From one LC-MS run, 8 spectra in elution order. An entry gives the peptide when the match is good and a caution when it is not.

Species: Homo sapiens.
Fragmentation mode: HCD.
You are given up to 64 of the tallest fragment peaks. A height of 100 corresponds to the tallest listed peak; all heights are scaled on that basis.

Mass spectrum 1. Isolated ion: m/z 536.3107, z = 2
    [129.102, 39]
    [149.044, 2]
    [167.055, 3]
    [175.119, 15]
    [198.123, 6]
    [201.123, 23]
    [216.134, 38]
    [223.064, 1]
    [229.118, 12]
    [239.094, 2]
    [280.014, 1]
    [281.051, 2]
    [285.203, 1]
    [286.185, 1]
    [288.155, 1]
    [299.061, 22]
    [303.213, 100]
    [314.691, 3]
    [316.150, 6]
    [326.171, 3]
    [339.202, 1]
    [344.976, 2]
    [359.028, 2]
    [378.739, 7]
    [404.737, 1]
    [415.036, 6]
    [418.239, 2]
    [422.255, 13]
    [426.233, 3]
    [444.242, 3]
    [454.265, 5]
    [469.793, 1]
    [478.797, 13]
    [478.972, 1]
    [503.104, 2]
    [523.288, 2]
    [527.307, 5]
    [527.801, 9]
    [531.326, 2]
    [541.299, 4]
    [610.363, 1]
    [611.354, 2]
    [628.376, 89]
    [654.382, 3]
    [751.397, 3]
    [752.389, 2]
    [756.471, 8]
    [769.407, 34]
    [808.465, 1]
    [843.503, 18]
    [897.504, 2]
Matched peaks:
175.12 → y1
198.12 → SK-H2O internal
201.12 → a2
216.13 → SK internal
229.12 → b2
285.20 → y2-H2O
286.19 → y2-NH3
288.16 → a3
303.21 → y2
314.69 → y5 2+
316.15 → b3
326.17 → PID internal
378.74 → y6 2+
418.24 → y3
422.26 → y7 2+
426.23 → b4-H2O
444.24 → b4
454.27 → KPID internal
469.79 → y8-H2O 2+
478.80 → y8 2+
523.29 → b5-H2O
527.31 → parent-H2O 2+
527.80 → parent-NH3 2+
531.33 → y4
541.30 → b5
610.36 → y5-H2O
611.35 → y5-NH3
628.38 → y5
654.38 → b6
751.40 → b7-H2O
756.47 → y6
769.41 → b7
843.50 → y7
897.50 → b8
Leading candidate: DLSKPIDKR
Conf.: 99%

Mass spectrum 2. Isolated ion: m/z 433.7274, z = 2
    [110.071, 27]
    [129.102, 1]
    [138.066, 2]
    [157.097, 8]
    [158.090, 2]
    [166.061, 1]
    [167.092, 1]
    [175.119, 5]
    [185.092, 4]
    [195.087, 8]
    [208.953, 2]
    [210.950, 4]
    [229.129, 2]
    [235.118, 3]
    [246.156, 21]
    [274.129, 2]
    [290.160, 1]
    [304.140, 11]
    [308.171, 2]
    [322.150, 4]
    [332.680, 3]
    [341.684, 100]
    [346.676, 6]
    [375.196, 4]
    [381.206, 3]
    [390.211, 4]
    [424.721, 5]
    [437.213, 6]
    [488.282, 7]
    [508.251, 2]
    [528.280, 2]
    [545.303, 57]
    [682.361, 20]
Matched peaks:
110.07 → imm. H
157.10 → a2
158.09 → y1-NH3
167.09 → HG-CO internal
175.12 → y1
185.09 → b2
195.09 → HG internal
229.13 → y2-NH3
235.12 → PH internal
246.16 → y2
304.14 → b3-H2O
308.17 → HGL internal
322.15 → b3
332.68 → y6-H2O 2+
341.68 → y6 2+
375.20 → y3
381.21 → y7-H2O 2+
390.21 → y7 2+
424.72 → parent-H2O 2+
437.21 → HGLE internal
488.28 → y4
528.28 → y5-NH3
545.30 → y5
682.36 → y6
Leading candidate: SPHGLEAR
Conf.: 99%

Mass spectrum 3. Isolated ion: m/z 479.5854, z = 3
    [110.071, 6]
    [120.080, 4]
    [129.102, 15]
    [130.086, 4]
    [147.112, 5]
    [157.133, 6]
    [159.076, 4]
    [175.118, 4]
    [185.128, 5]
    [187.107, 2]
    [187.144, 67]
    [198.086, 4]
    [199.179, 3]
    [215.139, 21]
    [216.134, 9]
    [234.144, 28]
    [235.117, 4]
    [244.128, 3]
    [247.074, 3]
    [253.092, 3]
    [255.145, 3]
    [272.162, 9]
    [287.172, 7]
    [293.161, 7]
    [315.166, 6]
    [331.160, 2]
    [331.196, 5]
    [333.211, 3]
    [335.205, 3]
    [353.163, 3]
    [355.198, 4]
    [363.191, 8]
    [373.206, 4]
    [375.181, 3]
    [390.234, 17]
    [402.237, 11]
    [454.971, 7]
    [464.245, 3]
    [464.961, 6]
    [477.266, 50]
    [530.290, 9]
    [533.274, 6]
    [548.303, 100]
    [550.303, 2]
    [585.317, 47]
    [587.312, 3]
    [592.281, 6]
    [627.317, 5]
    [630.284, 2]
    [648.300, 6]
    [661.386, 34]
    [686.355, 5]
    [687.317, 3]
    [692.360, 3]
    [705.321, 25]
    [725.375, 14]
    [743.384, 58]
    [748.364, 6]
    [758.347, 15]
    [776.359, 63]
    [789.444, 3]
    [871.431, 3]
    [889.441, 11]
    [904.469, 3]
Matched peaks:
129.10 → y1-H2O
130.09 → y1-NH3
147.11 → y1
157.13 → AI-CO internal
159.08 → AS internal
185.13 → AI internal
187.11 → y4-NH3 2+
216.13 → b2
234.14 → y2
244.13 → SGV internal
247.07 → MD internal
272.16 → IAS internal
315.17 → ASGV internal
331.16 → SGVS internal
331.20 → y7 2+
333.21 → y3
353.16 → b7 2+
373.21 → y4-NH3
390.23 → y4
402.24 → b4
477.27 → y5
530.29 → y6-H2O
533.27 → b5
548.30 → y6
630.28 → b6-H2O
648.30 → b6
661.39 → y7
687.32 → b7-H2O
705.32 → b7
748.36 → a8
758.35 → b8-H2O
776.36 → b8
789.44 → y9
871.43 → b9-H2O
889.44 → b9
904.47 → y10
Leading candidate: KSSVMDGAIASGVSK
Conf.: 99%

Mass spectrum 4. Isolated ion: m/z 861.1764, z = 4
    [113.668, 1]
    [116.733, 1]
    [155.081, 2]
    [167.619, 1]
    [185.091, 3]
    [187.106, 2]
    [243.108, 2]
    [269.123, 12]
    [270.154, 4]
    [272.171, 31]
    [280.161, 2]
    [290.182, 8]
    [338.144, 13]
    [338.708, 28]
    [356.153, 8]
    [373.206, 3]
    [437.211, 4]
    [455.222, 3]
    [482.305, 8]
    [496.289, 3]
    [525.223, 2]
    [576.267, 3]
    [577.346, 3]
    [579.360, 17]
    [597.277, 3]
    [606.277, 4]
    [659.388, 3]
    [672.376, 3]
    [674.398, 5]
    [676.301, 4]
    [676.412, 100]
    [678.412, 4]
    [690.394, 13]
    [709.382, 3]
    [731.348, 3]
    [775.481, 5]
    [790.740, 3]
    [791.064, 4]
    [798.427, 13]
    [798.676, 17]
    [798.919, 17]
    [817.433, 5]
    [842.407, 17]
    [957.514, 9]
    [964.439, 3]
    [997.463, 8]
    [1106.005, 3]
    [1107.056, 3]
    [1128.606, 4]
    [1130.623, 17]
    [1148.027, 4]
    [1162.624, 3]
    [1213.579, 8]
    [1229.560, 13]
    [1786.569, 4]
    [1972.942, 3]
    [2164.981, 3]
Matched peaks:
155.08 → PG internal
185.09 → SP internal
187.11 → SV internal
269.12 → PGN internal
272.17 → y2
290.18 → y5 2+
338.71 → y6 2+
356.15 → PGNS internal
455.22 → PGNSV internal
482.31 → y4
579.36 → y5
606.28 → b11-H2O 2+
659.39 → y6-NH3
676.41 → y6
775.48 → y7
1106.01 → b22 2+
1107.06 → y23 2+
1130.62 → y11
1148.03 → b23-NH3 2+
1229.56 → b11
Leading candidate: RTHTNVM[+15.9949]NATSPPAGSNGNSVTTPGNSVPPPLPR
Conf.: 90%

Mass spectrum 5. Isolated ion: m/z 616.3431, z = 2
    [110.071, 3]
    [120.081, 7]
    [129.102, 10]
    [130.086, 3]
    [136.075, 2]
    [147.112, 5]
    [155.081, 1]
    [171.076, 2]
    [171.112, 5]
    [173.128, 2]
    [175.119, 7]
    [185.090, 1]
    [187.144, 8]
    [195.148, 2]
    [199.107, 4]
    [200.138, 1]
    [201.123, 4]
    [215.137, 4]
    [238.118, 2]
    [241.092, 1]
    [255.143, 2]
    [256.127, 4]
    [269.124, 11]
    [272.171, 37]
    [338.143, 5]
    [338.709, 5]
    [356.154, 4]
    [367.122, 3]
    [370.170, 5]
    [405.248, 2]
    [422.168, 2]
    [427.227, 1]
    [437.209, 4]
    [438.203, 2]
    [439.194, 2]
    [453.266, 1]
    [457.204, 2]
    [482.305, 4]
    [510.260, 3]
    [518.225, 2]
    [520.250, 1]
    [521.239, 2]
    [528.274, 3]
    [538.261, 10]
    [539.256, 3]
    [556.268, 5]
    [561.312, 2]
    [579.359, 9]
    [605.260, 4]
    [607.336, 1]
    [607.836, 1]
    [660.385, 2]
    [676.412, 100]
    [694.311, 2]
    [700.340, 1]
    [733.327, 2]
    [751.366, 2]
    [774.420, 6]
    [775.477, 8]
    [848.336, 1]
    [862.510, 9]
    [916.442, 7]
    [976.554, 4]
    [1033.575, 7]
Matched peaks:
155.08 → PG internal
171.11 → a2
175.12 → y1
199.11 → b2
238.12 → b3-H2O
255.14 → y2-NH3
256.13 → b3
269.12 → PGN internal
272.17 → y2
338.71 → y6 2+
356.15 → PGNS internal
370.17 → b4
405.25 → PPPL internal
439.19 → b5-H2O
457.20 → b5
482.31 → y4
528.27 → a6
538.26 → b6-H2O
556.27 → b6
579.36 → y5
607.34 → parent-H2O 2+
607.84 → parent-H2O 2+ M+1
676.41 → y6
775.48 → y7
862.51 → y8
976.55 → y9
1033.58 → y10
Leading candidate: TPGNSVPPPLPR
Conf.: 99%

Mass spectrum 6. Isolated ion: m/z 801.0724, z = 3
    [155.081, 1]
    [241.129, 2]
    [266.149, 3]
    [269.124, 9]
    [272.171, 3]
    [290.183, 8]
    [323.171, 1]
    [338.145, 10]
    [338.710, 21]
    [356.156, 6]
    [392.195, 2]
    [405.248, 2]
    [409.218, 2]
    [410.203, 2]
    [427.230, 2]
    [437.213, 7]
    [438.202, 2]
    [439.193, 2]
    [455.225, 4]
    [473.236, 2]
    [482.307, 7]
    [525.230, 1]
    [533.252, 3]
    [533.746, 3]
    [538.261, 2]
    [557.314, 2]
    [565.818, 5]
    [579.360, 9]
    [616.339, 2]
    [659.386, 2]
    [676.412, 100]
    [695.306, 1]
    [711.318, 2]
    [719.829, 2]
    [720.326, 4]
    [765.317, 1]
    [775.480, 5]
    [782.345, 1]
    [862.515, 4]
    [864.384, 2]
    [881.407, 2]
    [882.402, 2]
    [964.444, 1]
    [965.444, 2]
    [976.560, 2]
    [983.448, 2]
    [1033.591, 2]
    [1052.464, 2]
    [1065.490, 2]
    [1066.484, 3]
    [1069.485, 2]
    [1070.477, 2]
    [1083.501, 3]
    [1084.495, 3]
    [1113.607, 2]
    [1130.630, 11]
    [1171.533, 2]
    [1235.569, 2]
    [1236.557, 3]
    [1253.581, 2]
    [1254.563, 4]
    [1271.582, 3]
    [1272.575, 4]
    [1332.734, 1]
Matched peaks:
155.08 → PG internal
266.15 → PPA internal
269.12 → PGN internal
272.17 → y2
290.18 → y5 2+
323.17 → PPAG internal
338.71 → y6 2+
356.16 → PGNS internal
405.25 → PPPL internal
410.20 → PPAGS internal
455.23 → PGNSV internal
482.31 → y4
565.82 → y11 2+
579.36 → y5
616.34 → y12 2+
659.39 → y6-NH3
676.41 → y6
775.48 → y7
862.52 → y8
976.56 → y9
1052.46 → b12-NH3
1069.49 → b12
1113.61 → y11-NH3
1130.63 → y11
1253.58 → b14-H2O
1254.56 → b14-NH3
1271.58 → b14
1272.58 → b14 M+1
1332.73 → y13
Leading candidate: TSPPAGSNGNSVTTPGNSVPPPLPR
Conf.: 90%

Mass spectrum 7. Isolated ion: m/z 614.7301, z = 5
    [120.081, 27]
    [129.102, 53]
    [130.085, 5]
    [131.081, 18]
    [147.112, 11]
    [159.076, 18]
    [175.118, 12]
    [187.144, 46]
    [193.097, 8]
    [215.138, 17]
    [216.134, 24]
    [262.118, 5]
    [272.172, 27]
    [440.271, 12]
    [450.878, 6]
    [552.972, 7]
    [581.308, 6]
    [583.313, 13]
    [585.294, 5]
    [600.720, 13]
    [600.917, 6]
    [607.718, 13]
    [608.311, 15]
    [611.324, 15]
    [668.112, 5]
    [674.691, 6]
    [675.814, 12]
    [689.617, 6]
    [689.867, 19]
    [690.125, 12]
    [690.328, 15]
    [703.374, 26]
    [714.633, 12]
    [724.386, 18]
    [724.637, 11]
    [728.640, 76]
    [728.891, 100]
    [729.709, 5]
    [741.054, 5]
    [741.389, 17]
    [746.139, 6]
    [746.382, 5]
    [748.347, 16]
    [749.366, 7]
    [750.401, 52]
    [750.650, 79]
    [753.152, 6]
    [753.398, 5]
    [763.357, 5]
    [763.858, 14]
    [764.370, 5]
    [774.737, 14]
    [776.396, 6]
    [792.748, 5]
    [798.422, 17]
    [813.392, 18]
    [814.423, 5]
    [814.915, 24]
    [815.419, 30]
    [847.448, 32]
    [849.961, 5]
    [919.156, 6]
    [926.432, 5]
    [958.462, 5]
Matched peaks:
120.08 → imm. F
131.08 → a2
159.08 → b2
175.12 → y1
440.27 → y3
611.32 → parent-NH3 5+
703.37 → y16 3+
741.05 → y17 3+
741.39 → y11-H2O 2+
750.40 → y11 2+
753.40 → b20 3+
774.74 → y18 3+
798.42 → y19 3+
847.45 → y20 3+
849.96 → b16 2+
919.16 → y22 3+
Leading candidate: ASGVSKFATLSLHDRKERHHEKDHKR
Conf.: 90%

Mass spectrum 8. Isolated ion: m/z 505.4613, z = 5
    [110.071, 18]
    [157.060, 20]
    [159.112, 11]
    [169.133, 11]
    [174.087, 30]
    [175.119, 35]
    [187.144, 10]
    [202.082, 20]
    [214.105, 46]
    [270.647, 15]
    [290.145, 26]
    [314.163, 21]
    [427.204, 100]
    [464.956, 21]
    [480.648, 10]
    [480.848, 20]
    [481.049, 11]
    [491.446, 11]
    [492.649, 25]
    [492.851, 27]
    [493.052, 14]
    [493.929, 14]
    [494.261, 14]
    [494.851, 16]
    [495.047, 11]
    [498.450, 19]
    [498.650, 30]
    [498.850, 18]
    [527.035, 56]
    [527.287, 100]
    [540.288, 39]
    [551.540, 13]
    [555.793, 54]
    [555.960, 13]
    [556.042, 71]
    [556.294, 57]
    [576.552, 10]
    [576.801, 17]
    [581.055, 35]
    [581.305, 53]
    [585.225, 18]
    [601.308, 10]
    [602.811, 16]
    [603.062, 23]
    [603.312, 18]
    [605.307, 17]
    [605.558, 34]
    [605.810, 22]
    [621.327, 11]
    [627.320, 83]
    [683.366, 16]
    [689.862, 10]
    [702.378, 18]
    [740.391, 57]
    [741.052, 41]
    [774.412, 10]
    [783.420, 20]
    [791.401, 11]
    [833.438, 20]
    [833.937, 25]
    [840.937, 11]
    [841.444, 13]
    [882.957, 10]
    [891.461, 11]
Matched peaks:
110.07 → imm. H
175.12 → y1
214.11 → y3 2+
270.65 → y4 2+
290.15 → y2
427.20 → y3
540.29 → y4
882.96 → y15-NH3 2+
Leading candidate: DVTTMGHDSTIILNLRDTLHN[+0.9840]R
Conf.: 60%